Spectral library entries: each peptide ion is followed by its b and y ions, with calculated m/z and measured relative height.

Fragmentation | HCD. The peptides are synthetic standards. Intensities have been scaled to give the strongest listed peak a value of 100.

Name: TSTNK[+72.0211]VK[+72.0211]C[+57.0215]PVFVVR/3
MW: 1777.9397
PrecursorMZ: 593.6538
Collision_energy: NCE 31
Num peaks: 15
175.119 32 y1
189.087 6 b2
274.187 2 y2
290.135 1 b3
358.726 22 y6++
373.256 6 y3
438.742 1 y7++
452.243 1 b7++
520.324 46 y4
604.294 14 b5
703.362 18 b6
703.853 1 b11++
716.445 100 y6
903.478 5 b7
1076.592 5 y8

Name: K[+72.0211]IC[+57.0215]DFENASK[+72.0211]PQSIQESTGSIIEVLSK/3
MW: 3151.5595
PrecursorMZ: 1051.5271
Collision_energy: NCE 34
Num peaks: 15
147.113 94 y1
234.145 57 y2
314.207 51 b2
347.229 100 y3
446.297 41 y4
575.340 64 y5
688.424 36 y6
801.508 27 y7
908.489 57 y17++
945.562 57 y9
1046.609 27 y10
1052.063 83 y19++
1133.641 85 y11
1262.684 88 y12
1390.742 63 y13

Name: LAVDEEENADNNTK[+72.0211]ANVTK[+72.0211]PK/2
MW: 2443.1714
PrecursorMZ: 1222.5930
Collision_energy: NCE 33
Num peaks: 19
147.113 12 y1
185.128 23 b2
244.166 100 y2
399.224 11 b4
444.282 30 y3
528.266 5 b5
545.329 36 y4
644.398 14 y5
657.309 7 b6
758.441 28 y6
829.478 39 y7
900.395 6 b8
1029.594 18 y8
1130.642 13 y9
1244.684 8 y10
1358.727 19 y11
1473.754 18 y12
1544.792 11 y13
1658.834 13 y14

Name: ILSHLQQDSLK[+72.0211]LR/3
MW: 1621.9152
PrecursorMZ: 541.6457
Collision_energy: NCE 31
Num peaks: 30
175.119 52 y1
227.175 25 b2
244.663 4 y3++
282.679 1 b5++
288.203 32 y2
301.205 13 y4++
314.207 6 b3
344.721 2 y5++
346.708 6 b6++
410.737 3 b7++
451.266 26 b4
468.251 3 b8++
488.319 100 y3
564.350 12 b5
601.403 57 y4
655.365 15 y10++
668.367 3 b11++
688.435 62 y5
692.409 18 b6
698.881 34 y11++
755.423 41 y12++
803.462 38 y6
820.468 8 b7
931.521 30 y7
935.495 5 b8
1022.527 6 b9
1059.579 23 y8
1135.611 1 b10
1172.663 31 y9
1335.727 1 b11

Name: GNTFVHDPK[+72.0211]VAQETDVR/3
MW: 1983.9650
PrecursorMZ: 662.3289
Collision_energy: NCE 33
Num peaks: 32
172.072 21 b2
175.119 23 y1
273.119 10 b3
274.187 100 y2
374.185 3 y6++
389.214 7 y3
409.704 1 y7++
420.188 2 b4
490.262 20 y4
519.256 4 b5
534.759 7 b9++
584.293 2 b10++
607.822 4 y10++
619.305 45 y5
619.812 2 b11++
656.315 7 b6
733.865 5 y12++
747.363 52 y6
748.362 20 b13++
771.342 32 b7
818.400 99 y7
856.934 3 y14++
868.395 17 b8
907.458 5 y15++
917.469 39 y8
1068.511 28 b9
1117.585 3 y9
1167.579 8 b10
1214.638 21 y10
1238.616 5 b11
1329.664 8 y11
1466.723 1 y12

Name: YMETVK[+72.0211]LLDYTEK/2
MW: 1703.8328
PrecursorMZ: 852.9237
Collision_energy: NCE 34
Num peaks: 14
147.113 51 y1
276.155 11 y2
295.111 66 b2
377.203 38 y3
424.154 21 b3
525.201 11 b4
540.266 73 y4
655.293 61 y5
768.377 74 y6
881.461 78 y7
1081.578 100 y8
1180.646 38 y9
1281.694 47 y10
1410.736 36 y11

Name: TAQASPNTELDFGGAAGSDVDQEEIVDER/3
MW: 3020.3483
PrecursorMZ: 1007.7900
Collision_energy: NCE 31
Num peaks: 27
173.092 29 b2
175.119 57 y1
301.151 29 b3
304.162 100 y2
372.188 27 b4
419.188 73 y3
459.220 29 b5
518.257 64 y4
631.341 48 y5
670.315 21 b7
760.384 23 y6
771.363 10 b8
781.352 36 y14++
889.426 36 y7
900.406 12 b9
1013.490 43 b10
1017.485 5 y8
1128.517 28 b11
1132.512 83 y9
1176.527 5 y22++
1231.580 36 y10
1275.585 2 b12
1282.075 5 y24++
1332.607 3 b13
1433.639 57 y12
1561.698 15 y14
1689.756 10 y16

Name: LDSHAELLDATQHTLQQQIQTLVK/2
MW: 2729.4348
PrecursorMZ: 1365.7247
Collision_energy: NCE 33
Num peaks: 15
246.181 25 y2
359.265 11 y3
453.209 41 b4
460.313 25 y4
524.246 66 b5
588.372 26 y5
653.289 100 b6
701.456 17 y6
766.373 79 b7
879.457 33 b8
994.484 49 b9
1015.500 14 b18++
1085.631 14 y9
1299.763 22 y11
1736.965 13 y15

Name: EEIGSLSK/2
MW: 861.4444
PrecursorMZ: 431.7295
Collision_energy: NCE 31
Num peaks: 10
147.113 30 y1
234.145 33 y2
259.092 16 b2
302.687 10 y6++
347.229 11 y3
372.177 2 b3
434.261 14 y4
491.282 100 y5
604.366 38 y6
733.409 11 y7

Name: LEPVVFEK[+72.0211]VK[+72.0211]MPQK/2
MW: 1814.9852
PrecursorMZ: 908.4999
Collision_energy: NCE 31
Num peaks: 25
147.113 18 y1
243.134 30 b2
275.171 10 y2
340.187 11 b3
372.224 100 y3
439.255 12 b4
503.265 39 y4
538.324 7 b5
685.392 5 b6
703.381 32 y5
722.891 1 b11++
771.418 2 b12++
787.437 9 y12++
802.449 24 y6
814.435 2 b7
851.958 1 y13++
1002.565 20 y7
1014.551 2 b8
1113.619 4 b9
1131.608 15 y8
1278.676 45 y9
1313.735 1 b10
1377.745 24 y10
1573.866 6 y12
1669.887 1 b13

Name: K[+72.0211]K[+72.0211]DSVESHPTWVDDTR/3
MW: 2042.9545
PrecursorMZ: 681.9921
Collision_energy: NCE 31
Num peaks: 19
175.119 49 y1
201.123 17 b2++
276.167 100 y2
391.194 21 y3
401.239 29 b2
416.208 4 b6++
495.238 4 y8++
506.221 10 y4
516.266 26 b3
603.298 28 b4
605.289 36 y5
671.805 8 y11++
720.344 33 b11++
721.339 16 y12++
791.368 9 y6
822.368 59 y14++
918.441 12 b7
922.427 23 y15++
989.469 43 y8

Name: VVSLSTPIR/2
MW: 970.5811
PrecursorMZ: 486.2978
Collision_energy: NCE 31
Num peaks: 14
175.119 9 y1
199.144 9 b2
286.176 5 b3
287.171 1 y5++
288.203 1 y2
385.256 1 y3
387.229 3 y7++
486.292 100 b5
486.303 100 y4
573.336 8 y5
587.340 1 b6
686.420 4 y6
773.452 29 y7
872.520 2 y8

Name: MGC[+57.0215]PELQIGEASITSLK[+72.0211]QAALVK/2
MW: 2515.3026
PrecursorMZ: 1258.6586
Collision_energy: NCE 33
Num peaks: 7
147.113 65 y1
829.514 61 y7
986.443 40 b9
1330.794 59 y12
1401.831 44 y13
1587.895 100 y15
1700.979 31 y16

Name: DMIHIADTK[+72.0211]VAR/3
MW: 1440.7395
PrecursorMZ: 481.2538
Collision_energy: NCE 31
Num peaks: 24
175.119 38 y1
246.156 49 y2
247.075 10 b2
249.112 1 b4++
273.174 10 y4++
305.655 1 b5++
323.698 9 y5++
345.224 100 y3
360.159 1 b3
449.210 1 b8++
497.218 25 b4
541.801 8 y9++
545.341 29 y4
549.268 2 b9++
598.343 5 y10++
610.302 20 b5
646.388 12 y5
681.339 12 b6
761.415 8 y6
796.366 14 b7
832.452 14 y7
897.413 12 b8
945.536 12 y8
1097.530 1 b9